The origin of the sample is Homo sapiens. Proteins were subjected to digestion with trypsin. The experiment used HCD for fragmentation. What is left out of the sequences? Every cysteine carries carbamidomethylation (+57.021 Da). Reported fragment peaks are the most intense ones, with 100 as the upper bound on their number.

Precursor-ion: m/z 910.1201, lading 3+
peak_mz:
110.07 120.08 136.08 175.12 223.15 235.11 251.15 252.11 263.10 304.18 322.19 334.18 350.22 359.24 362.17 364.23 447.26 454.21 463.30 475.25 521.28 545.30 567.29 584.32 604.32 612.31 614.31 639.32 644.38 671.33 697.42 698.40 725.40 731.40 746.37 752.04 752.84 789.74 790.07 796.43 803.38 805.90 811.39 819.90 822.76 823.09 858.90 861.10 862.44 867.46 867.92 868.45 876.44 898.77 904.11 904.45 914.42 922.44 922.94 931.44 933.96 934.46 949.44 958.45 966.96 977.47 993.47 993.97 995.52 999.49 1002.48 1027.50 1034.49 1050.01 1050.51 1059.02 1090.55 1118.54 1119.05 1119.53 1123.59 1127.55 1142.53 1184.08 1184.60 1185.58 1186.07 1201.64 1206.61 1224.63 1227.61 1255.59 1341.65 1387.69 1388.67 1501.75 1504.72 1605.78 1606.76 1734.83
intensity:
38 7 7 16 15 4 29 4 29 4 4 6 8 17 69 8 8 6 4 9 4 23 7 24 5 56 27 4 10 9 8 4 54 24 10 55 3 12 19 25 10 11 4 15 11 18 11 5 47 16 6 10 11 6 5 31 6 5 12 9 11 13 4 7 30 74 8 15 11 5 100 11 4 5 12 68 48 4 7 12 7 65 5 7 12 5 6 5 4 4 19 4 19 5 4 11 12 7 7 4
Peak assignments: 175.12 y(1), 359.24 y(3), 545.30 y(5), 644.38 y(6), 731.40 y(7), 862.44 y(8), 977.47 y(9), 1090.55 y(10), 1227.61 y(11), 614.31 y(11)^2, 1341.65 y(12), 671.33 y(12)^2, 1504.72 y(13), 803.38 y(14)^2, 931.44 y(16)^2, 966.96 y(17)^2, 1002.48 y(18)^2, 1059.02 y(19)^2, 1127.55 y(20)^2, 789.74 y(21)^3, 822.76 y(22)^3, 861.10 y(23)^3, 263.10 b(2), 362.17 b(3), 475.25 b(4), 612.31 b(5), 725.40 b(6), 796.43 b(7), 995.52 b(9), 1123.59 b(10), 1224.63 b(11), 1387.69 b(12), 1501.75 b(13), 819.90 b(14)^2, 876.44 b(15)^2, 933.96 b(16)^2, 858.90 y(15)-NH3^2, 922.44 y(16)-H2O^2, 922.94 y(16)-NH3^2, 958.45 y(17)-NH3^2, 993.97 y(18)-NH3^2, 1050.01 y(19)-H2O^2, 1050.51 y(19)-NH3^2, 1118.54 y(20)-H2O^2, 1119.05 y(20)-NH3^2, 811.39 b(14)-NH3^2, 235.11 a(2), 334.18 a(3), 447.26 a(4), 584.32 a(5), 904.11 precursor-H2O^3, 904.45 precursor-NH3^3, 223.15 internal IH-CO, 251.15 internal IH, 252.11 internal NH, 322.19 internal HLA, 350.22 internal VIH, 364.23 internal IHL, 463.30 internal VIHL, 110.07 imm. H, 120.08 imm. F, 136.08 imm. Y, 790.07 y(21)^3 iso1, 823.09 y(22)^3 iso1, 934.46 b(16)^2 iso1
Leading candidate: FDVIHLAAQQTYNHLDMSVGEALR (secure, 99%)
Modified residues: none
Mass error: -2.0 ppm
Intensity explained: 82%
Backbone bonds with an ion: 21 of 23
From protein: 5'-AMP-activated protein kinase subunit gamma-3 (PRKAG3, Q9UGI9)
Protein's organism: Homo sapiens